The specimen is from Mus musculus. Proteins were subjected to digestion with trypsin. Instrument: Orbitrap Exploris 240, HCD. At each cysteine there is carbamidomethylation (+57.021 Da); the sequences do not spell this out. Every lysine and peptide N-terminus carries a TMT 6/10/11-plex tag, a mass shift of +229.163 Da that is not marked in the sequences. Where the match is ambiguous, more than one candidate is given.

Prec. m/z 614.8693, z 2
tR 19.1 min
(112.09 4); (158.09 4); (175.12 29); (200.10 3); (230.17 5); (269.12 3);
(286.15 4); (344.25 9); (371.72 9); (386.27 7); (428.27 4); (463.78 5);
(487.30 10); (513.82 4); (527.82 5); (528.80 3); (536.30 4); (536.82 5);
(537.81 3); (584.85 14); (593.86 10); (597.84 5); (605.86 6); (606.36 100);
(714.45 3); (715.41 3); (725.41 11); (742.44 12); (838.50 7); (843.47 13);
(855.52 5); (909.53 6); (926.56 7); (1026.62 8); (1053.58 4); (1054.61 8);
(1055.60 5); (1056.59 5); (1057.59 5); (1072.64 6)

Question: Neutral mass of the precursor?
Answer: That works out to 1227.724 Da: (m/z − 1.00728) × 2.

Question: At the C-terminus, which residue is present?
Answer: Arginine, i.e. R.

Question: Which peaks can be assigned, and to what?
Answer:
y1 +R: 175.12
y4 +IAQ: 487.30
y6 +VE: 715.41
y7 +Q: 843.47
b1 +R: 386.27
b4 +QVE: 742.44
b4^2: 371.72
b5 +I: 855.52
b5^2: 428.27
b6 +A: 926.56
b6^2: 463.78
b7 +Q: 1054.61
b7^2: 527.82
y1-17: 158.09
y2-17: 286.15
b4-17: 725.41
b5-17: 838.50
b6-17: 909.53
a4: 714.45
a7: 1026.62
precursor-18^2: 605.86
precursor-17^2: 606.36
internal AQ: 200.10
immonium R-17: 112.09
whole tag: 230.17

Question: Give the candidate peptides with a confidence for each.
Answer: RQVEIAQR
Est. probability: 99%
Runners-up: none close

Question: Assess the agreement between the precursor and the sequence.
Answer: Theoretical m/z 614.8698; mass error -0.8 ppm.

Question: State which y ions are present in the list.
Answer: y1, y4, y6 and y7.